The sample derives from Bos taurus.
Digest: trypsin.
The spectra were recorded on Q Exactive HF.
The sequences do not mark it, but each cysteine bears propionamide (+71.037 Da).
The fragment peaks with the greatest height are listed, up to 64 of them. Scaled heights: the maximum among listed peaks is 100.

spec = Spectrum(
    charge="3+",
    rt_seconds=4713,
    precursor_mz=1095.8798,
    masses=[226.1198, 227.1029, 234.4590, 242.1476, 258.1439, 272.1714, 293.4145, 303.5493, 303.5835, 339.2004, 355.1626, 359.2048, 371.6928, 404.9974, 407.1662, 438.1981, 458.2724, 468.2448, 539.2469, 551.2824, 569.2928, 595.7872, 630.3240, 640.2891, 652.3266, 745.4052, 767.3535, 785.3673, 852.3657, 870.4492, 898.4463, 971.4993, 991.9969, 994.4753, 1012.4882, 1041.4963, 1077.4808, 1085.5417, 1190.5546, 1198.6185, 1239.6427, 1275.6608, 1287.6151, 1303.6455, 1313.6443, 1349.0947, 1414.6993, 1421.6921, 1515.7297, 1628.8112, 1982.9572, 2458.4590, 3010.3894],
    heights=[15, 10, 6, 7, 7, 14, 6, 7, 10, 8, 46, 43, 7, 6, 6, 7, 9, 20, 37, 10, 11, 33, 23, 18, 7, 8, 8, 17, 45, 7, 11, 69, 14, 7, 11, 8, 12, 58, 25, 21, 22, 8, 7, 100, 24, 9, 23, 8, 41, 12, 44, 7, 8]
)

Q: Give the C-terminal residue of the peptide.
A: The residue is arginine (R).

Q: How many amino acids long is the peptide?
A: 28 residues in total.

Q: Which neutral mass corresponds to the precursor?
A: That works out to 3284.618 Da: (m/z − 1.00728) × 3.

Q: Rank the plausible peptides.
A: M(+15.99)QHLNPDPQLIPEQITTDINPECLVSPR [99%]

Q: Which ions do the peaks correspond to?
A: 272.1714: y2 +PR, 359.2048: y3 +S, 458.2724: y4 +V, 745.4052: y6 +CL, 971.4993: y8 +PE, 1085.5417: y9 +N, 1198.6185: y10 +I, 1313.6443: y11 +D, 1414.6993: y12 +T, 1515.7297: y13 +T, 1628.8112: y14 +I, 1982.9572: y17 +PEQ, 991.9969: y17²⁺, 640.2891: b5, 852.3657: b7 +PD, 1077.4808: b9 +PQ, 539.2469: b9²⁺, 1190.5546: b10 +L, 595.7872: b10²⁺, 1303.6455: b11 +I, 652.3266: b11²⁺, 870.4492: y15-NH3²⁺, 1239.6427: b11-CH4SO, 226.1198: internal PQ, 227.1029: internal PE, 242.1476: internal QL, 339.2004: internal PQL, 355.1626: internal PEQ, 438.1981: internal PDPQ, 468.2448: internal IPEQ, 551.2824: internal PDPQL, 569.2928: internal PEQIT